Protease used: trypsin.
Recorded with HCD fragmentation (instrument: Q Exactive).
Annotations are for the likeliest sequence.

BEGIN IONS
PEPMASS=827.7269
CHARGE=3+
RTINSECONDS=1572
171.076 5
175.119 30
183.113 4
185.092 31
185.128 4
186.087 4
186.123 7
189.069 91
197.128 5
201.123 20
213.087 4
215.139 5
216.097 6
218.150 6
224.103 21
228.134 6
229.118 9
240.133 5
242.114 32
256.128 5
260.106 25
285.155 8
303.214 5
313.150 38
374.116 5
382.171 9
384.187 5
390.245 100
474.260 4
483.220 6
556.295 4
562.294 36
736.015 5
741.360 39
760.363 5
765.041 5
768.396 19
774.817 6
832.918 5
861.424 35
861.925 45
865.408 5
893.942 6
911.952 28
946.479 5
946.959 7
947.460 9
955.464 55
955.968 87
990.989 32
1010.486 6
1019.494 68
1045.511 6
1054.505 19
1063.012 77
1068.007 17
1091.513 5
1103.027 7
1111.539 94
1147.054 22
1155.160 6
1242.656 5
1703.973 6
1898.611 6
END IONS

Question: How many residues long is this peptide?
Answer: Residue count: 24.

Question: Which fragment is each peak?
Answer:
- 175.119: y(1) +R
- 390.245: y(3) +KS
- 562.294: y(5) +GD
- 768.396: y(13)²⁺
- 832.918: y(14)²⁺ +E
- 861.424: y(15)²⁺ +G
- 911.952: y(16)²⁺ +T
- 955.464: y(17)²⁺ +S
- 990.989: y(18)²⁺ +A
- 1019.494: y(19)²⁺ +G
- 1063.012: y(20)²⁺ +S
- 1111.539: y(21)²⁺ +P
- 741.360: y(21)³⁺
- 1147.054: y(22)²⁺ +A
- 765.041: y(22)³⁺
- 189.069: b(2) +GM
- 260.106: b(3) +A
- 946.959: y(17)-NH3²⁺
- 1010.486: y(19)-H2O²⁺
- 1054.505: y(20)-NH3²⁺
- 1103.027: y(21)-NH3²⁺
- 185.092: internal-PS
- 185.128: internal-AL
- 216.097: internal-SGA
- 224.103: internal-PSG-H2O
- 242.114: internal-PSG
- 256.128: internal-APS
- 313.150: internal-APSG
- 861.925: y(15)²⁺ M+1
- 947.460: y(17)-NH3²⁺ M+1
- 955.968: y(17)²⁺ M+1

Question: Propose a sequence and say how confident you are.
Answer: GMAPSGASTGEFEALELRDGDKSR [very strong, 99%]